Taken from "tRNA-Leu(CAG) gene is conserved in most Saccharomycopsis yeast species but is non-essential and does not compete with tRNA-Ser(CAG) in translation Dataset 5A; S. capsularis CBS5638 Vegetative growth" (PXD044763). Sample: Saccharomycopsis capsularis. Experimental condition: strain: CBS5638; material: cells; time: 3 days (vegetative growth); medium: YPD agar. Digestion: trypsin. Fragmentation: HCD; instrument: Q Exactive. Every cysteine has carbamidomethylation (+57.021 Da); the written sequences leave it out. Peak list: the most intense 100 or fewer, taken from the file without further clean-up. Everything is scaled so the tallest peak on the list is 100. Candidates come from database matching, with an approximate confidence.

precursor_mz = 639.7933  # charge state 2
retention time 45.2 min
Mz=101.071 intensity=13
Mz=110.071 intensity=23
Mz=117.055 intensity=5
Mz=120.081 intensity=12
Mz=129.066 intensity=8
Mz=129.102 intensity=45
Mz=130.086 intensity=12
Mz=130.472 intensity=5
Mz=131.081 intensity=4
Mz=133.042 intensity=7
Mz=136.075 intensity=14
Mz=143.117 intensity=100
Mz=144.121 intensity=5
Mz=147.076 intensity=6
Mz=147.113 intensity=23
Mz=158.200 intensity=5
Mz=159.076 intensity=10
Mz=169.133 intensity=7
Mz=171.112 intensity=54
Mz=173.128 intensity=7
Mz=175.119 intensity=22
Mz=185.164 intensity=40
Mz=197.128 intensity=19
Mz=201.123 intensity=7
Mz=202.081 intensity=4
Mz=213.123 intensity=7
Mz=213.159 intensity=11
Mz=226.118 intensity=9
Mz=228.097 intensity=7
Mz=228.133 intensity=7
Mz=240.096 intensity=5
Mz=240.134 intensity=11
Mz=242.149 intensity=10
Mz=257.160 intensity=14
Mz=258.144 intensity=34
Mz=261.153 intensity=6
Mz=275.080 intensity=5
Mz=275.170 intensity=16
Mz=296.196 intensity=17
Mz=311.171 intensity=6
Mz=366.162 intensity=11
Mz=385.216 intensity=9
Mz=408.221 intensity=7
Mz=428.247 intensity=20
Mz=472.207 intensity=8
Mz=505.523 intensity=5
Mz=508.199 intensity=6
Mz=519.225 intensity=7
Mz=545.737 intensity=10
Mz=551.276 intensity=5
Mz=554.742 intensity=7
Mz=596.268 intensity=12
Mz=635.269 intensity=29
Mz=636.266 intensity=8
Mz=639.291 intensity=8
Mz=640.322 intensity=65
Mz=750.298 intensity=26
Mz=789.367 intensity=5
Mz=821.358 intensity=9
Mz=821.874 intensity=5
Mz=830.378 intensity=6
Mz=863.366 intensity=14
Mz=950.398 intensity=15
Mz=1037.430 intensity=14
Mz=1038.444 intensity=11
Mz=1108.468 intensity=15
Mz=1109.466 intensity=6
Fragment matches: y1 = 175.119, y3 = 472.207, y4 = 635.269, y5 = 750.298, y6 = 863.366, y7 = 950.398, y8 = 1037.430, y8^2+ = 519.225, y9 = 1108.468, y9^2+ = 554.742, b2 = 171.112, b3 = 242.149, y9-H2O^2+ = 545.737, b4-H2O = 311.171, b8-H2O = 789.367, a2 = 143.117, AS-CO internal = 131.081, AS internal = 159.076, SL-CO internal = 173.128, SL internal = 201.123, imm. H = 110.071, imm. C(cam) = 133.042, imm. Y = 136.075, a2 isotope = 144.121, y9 isotope = 1109.466
Assignment: GIASSLDYCHR (prob. 0.90)
Elemental formula: C53H83N17O18S
Precursor mass error: -8.0 ppm
Intensity explained: 44%
Precursor neutral mass: 1277.572 Da